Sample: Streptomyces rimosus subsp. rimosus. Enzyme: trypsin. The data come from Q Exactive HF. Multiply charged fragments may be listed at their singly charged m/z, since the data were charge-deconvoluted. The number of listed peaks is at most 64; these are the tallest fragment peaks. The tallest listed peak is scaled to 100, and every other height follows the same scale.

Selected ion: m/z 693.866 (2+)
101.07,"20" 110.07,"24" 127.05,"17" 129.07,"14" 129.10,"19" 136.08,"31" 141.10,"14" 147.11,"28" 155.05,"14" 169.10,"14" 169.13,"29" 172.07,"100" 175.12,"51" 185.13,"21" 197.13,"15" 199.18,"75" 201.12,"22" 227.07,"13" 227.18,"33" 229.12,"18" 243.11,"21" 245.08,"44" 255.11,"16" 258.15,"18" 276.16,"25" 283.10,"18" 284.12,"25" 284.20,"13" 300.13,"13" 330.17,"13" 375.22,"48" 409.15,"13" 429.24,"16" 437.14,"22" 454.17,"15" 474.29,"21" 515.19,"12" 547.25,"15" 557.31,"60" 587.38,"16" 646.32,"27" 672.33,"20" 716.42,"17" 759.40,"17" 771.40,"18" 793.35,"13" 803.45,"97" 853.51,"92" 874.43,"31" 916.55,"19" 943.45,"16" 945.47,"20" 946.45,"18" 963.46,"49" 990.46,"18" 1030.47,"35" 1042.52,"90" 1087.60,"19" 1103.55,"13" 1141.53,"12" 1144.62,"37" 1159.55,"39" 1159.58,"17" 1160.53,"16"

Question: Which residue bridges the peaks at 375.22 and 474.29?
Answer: Here the gap is 99.07, a match for valine (V) with its residue mass of 99.07.

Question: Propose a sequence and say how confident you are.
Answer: GNAGGNISELVVEK - 99%

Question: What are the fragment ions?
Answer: y1 at 147.11; y2 at 276.16; y3 at 375.22; y4 at 474.29; y5 at 587.38; y6 at 716.42; y7 at 803.45; y10 at 1087.60; y11 at 1144.62; b2 at 172.07; b3 at 243.11; b4 at 300.13; y1-H2O at 129.10; y2-H2O at 258.15; b2-NH3 at 155.05; b4-NH3 at 283.10; b6-NH3 at 454.17; ISE internal at 330.17; SELV internal at 429.24

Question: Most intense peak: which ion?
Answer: The peak at m/z 172.07 belongs to b2, i.e. the first 2 residues (GN), charge 1+.

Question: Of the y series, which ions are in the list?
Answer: y1, y2, y3, y4, y5, y6, y7, y10 and y11.

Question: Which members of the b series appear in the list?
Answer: b2, b3 and b4.

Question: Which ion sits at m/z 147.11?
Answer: m/z 147.11 is labelled y1, which refers to the last residue (K), charge 1+.